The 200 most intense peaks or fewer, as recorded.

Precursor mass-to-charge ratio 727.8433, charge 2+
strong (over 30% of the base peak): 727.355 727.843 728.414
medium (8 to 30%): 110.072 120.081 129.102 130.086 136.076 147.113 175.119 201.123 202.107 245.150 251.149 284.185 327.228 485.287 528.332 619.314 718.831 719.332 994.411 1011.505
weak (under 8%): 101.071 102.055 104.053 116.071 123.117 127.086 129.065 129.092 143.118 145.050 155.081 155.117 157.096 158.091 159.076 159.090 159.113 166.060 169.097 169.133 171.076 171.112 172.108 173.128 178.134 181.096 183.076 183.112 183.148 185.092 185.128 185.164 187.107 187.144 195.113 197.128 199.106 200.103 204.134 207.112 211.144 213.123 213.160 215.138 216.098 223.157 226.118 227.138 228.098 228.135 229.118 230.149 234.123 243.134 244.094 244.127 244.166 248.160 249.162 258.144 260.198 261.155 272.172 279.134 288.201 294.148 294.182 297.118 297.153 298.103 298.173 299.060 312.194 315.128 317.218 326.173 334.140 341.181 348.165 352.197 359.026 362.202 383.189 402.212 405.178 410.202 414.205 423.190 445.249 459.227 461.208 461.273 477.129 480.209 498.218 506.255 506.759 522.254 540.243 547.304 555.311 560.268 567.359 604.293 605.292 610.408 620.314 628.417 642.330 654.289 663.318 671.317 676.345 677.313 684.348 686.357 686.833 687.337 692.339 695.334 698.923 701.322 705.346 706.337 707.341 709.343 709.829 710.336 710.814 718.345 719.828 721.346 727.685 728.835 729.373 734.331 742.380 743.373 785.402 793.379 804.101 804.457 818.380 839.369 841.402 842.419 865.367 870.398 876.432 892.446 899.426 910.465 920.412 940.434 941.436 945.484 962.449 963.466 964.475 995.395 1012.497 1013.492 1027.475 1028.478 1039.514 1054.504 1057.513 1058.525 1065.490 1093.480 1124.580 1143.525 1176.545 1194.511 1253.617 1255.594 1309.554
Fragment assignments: 147.113 -> y1 +K, 294.148 -> y2 +M[Oxidation], 423.190 -> y3 +E, 522.254 -> y4 +V, 619.314 -> y5 +P, 706.337 -> y6 +S, 793.379 -> y7 +S, 940.434 -> y8 +F, 1027.475 -> y9 +S, 1255.594 -> y11 +DL, 200.103 -> b2 +QA, 315.128 -> b3 +D, 129.102 -> y1-H2O, 130.086 -> y1-NH3, 230.149 -> y2-CH4SO, 405.178 -> y3-H2O, 555.311 -> y5-CH4SO, 729.373 -> y7-CH4SO, 183.076 -> b2-NH3, 297.118 -> b3-H2O, 298.103 -> b3-NH3, 410.202 -> b4-H2O, 498.218 -> b5-NH3, 818.380 -> b8-H2O, 1143.525 -> b11-H2O, 101.071 -> a1, 172.108 -> a2, 718.831 -> precursor-H2O^2, 727.843 -> precursor^2, 326.173 -> int. PVE, 102.055 -> imm(E), 104.053 -> imm(M), 120.081 -> imm(F), 620.314 -> y5 isotope, 707.341 -> y6 isotope, 719.332 -> precursor-H2O^2 isotope, 719.828 -> precursor-H2O^2 2nd isotope, 941.436 -> y8 isotope, 1028.478 -> y9 isotope
Sequence: QADLSFSSPVEM[Oxidation]K, probability 99%
Theoretical neutral mass: 1453.6759 Da
Mass error: -2.6 ppm
Explained intensity: 26%
Bond coverage: 11 of 12
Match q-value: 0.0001
Protein match: Heterogeneous nuclear ribonucleoproteins C1/C2 (Hnrnpc, Q9Z204)
Position in protein: 225-237
Taxon: Mus musculus
Observed mass: 1453.672 Da
Order not fixed by the main ion series: Q1-A2

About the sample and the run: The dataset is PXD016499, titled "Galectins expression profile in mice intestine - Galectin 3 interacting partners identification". In terms of species, the sample is from Mus musculus. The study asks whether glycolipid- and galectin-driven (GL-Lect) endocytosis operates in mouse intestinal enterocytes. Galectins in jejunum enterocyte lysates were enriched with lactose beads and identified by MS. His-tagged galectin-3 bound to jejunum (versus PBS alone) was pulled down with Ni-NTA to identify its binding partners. Sample conditions: strain: C57BL/6; material: jejunum enterocytes. Peptides were generated by digestion with trypsin. The fragments were produced by HCD.